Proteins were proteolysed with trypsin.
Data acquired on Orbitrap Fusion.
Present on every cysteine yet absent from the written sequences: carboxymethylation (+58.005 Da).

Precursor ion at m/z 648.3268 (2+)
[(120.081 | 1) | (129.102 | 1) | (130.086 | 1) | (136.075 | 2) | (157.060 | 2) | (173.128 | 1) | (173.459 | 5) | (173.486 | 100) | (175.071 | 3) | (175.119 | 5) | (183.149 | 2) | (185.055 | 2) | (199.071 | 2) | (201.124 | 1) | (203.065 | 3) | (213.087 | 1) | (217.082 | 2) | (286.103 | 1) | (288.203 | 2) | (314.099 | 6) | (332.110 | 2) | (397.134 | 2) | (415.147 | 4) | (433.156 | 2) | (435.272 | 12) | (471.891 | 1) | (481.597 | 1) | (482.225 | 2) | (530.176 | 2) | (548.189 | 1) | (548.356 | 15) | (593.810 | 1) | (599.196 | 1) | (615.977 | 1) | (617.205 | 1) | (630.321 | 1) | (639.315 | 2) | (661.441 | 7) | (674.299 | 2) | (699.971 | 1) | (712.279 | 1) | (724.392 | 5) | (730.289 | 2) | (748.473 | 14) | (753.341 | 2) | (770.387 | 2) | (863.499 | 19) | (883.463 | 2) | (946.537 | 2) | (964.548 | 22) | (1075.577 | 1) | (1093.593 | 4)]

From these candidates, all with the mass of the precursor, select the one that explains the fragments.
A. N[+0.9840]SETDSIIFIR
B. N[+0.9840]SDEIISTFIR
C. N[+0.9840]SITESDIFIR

(A)
The number of matched b and y ions is 13 for A, 5 for B and 6 for C.

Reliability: 99%
Labelled peaks: immonium F at 120.08; int. SI-CO at 173.13; a2 at 175.07; y1 at 175.12; b2-H2O at 185.06; int. SE-H2O at 199.07; int. SI at 201.12; b2 at 203.07; int. SE at 217.08; y2 at 288.20; b3-H2O at 314.10; b3 at 332.11; b4-H2O at 415.15; b4 at 433.16; y3 at 435.27; b5-H2O at 530.18; b5 at 548.19; y4 at 548.36; b6-H2O at 617.21; p-H2O^2 at 639.32; y5 at 661.44; b7-H2O at 730.29; y6 at 748.47; y7 at 863.50; y8-H2O at 946.54; y8 at 964.55; y9-H2O at 1075.58; y9 at 1093.59